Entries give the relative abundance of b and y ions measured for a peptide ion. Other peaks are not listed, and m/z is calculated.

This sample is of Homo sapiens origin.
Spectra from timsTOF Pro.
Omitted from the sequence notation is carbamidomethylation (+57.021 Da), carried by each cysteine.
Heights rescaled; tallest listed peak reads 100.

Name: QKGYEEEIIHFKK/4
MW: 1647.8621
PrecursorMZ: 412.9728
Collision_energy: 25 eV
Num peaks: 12
257.161 41 b2
275.208 53 y2
422.276 92 y3
457.777 100 y7(2+)
477.246 45 b4
559.335 97 y4
606.288 59 b5
614.304 79 b10(2+)
672.419 91 y5
735.331 53 b6
785.503 30 y6
914.546 25 y7

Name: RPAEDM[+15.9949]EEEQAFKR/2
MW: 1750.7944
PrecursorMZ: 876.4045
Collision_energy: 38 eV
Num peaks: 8
254.161 100 b2
454.241 59 b4
569.268 68 b5
649.378 19 y5
778.421 62 y6
845.346 46 b7
1183.541 69 y9
1449.595 48 b12

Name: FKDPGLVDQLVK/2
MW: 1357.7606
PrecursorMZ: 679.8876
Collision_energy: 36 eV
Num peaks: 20
246.181 18 y2
276.171 11 b2
359.265 6 y3
391.198 100 b3
487.324 84 y4
488.250 16 b4
545.272 11 b5
602.351 28 y5
658.356 20 b6
701.419 31 y6
757.424 14 b7
814.503 6 y7
871.525 23 y8
872.451 14 b8
968.578 92 y9
1000.510 28 b9
1083.604 30 y10
1113.594 9 b10
1211.699 11 y11
1212.662 8 b11